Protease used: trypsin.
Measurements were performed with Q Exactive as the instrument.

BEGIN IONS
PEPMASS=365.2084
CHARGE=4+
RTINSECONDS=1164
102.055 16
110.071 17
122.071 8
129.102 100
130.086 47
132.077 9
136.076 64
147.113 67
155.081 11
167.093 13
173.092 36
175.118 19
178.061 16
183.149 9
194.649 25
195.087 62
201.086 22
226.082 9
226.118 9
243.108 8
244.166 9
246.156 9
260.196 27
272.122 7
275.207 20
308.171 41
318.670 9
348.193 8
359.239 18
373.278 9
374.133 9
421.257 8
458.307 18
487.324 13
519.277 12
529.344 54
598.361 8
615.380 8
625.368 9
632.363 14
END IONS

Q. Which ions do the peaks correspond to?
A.
  147.113 y1 +K
  275.207 y2 +K
  194.649 y3^2+ +I
  632.363 y5 +ED
  195.087 b2 +GH
  308.171 b3 +I
  421.257 b4 +L
  129.102 y1-18
  130.086 y1-17
  167.093 a2
  102.055 E immonium
  110.071 H immonium
  136.076 Y immonium

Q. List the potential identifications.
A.
1) GHILYNKEDIKK (confidence 0.99)